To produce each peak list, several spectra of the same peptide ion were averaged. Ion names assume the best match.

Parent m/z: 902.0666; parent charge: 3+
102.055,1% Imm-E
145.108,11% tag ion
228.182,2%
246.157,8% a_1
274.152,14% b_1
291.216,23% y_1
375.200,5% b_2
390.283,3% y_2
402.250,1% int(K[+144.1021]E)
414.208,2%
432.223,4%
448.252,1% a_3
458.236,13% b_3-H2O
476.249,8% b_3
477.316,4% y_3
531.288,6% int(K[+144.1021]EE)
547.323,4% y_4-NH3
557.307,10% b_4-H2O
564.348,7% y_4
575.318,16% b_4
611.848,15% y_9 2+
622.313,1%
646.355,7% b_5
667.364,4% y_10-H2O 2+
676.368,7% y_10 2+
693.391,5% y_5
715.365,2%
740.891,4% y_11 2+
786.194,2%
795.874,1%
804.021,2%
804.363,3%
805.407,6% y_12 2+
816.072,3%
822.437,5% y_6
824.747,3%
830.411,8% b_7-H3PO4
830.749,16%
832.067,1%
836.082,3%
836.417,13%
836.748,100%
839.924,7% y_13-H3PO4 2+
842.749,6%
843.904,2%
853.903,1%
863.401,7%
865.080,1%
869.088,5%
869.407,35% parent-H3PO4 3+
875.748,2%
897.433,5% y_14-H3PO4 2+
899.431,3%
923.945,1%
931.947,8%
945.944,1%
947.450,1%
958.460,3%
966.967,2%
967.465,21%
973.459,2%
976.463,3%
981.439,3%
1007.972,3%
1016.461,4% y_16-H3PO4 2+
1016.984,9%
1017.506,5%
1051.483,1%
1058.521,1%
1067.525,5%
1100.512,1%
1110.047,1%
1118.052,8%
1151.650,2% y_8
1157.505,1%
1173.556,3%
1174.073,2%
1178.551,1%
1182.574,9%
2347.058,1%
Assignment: [+144.1021]-ETTVAS[+79.9663]DS[+79.9663]EEEAGK[+144.1021]EESSVK[+144.1021]
Match confidence: 99%
Matched intensity: 47% | Protein: Protein IWS1 homolog (Iws1, Q8C1D8) | Residues: 379-398 | Organism: Mus musculus

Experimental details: Taxonomy: Mus musculus. Fragmentation by HCD.